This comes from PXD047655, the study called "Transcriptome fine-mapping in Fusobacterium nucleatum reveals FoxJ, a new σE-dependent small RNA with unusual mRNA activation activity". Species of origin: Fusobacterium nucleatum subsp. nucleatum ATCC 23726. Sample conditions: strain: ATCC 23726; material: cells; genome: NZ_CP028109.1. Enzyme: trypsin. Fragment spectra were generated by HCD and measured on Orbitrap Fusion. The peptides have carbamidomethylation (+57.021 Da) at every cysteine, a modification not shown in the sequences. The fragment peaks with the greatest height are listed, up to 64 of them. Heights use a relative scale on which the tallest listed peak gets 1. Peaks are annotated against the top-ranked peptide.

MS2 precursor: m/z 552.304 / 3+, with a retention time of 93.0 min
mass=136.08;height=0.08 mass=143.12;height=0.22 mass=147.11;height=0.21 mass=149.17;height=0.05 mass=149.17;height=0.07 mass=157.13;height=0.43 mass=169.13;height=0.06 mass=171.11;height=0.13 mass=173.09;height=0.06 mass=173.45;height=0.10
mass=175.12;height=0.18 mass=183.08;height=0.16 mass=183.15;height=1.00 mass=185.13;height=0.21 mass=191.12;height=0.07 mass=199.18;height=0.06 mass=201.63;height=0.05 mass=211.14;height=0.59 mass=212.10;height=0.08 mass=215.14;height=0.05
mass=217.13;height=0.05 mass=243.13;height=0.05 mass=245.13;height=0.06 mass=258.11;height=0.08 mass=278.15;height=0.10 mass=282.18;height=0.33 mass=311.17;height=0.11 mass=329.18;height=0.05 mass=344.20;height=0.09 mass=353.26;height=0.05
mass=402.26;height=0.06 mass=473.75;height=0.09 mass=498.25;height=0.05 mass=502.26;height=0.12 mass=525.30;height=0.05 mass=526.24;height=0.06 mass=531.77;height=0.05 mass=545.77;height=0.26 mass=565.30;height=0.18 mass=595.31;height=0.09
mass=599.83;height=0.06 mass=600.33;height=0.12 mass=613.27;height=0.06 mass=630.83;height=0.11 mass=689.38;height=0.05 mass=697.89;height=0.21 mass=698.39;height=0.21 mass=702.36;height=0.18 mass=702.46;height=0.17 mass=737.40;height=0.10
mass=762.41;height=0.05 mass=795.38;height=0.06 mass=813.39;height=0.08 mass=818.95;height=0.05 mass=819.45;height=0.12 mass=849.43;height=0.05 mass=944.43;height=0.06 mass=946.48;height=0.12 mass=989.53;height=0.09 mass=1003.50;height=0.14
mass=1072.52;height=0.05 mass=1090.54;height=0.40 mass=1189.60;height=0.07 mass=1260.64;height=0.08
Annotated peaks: y1 +K 147.11, y2 +M 278.15, y5 +SSL 565.30, y6 +H 702.36, y7 +F 849.43, y8 +P 946.48, y8++ 473.75, y9 +G 1003.50, y9++ 502.26, y10 +S 1090.54, y10++ 545.77, y11 +V 1189.60, y11++ 595.31, y12 +A 1260.64, y12++ 630.83, b2 +AL 185.13, b3 +P 282.18, b14++ 689.38, y10-H2O 1072.52, a2 157.13, int PLAVSG 525.30
Possible sequences:
* ALPLAVSGPFHSSLMK: likely
* AIPLAVSGPFHSSLMK: long shot
These differ only by I and L, which have the same mass.
Precursor neutral mass: 1653.890 Da